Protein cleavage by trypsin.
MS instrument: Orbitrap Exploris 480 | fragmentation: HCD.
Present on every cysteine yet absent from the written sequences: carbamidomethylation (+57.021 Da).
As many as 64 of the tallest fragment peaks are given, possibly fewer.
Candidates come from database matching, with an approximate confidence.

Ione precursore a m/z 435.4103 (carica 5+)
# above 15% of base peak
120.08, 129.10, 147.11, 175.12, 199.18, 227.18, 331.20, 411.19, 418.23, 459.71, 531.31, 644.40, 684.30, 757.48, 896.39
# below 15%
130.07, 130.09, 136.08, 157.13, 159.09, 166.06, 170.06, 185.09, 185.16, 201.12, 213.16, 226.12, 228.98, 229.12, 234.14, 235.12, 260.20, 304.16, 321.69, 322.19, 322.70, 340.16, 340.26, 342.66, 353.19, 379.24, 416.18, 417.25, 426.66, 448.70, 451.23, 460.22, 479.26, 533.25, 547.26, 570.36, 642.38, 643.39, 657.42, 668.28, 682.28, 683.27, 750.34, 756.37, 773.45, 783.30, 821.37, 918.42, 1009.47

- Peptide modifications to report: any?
  The answer is no.

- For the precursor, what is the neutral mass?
  Take the m/z, subtract 1.00728, multiply what remains by 5, and you get 2172.015 Da.

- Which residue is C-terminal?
  Arginine [R].

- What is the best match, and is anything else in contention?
  IDIHGGGMDLVFPHHENER
Chance of being right: 0.99

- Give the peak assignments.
  y1 (175.12), y2 (304.16), y5 (684.30), y5++ (342.66), y6 (821.37), y6++ (411.19), y7 (918.42), y7++ (459.71), y8++ (533.25), b2 (229.12), b4 (479.26), b9 (896.39), b9++ (448.70), b10 (1009.47), a2 (201.12), imm. F (120.08)

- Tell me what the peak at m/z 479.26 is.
  mz=479.26; ion=b4; description=the first 4 residues (IDIH), charge 1+

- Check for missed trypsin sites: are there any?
  Zero missed sites.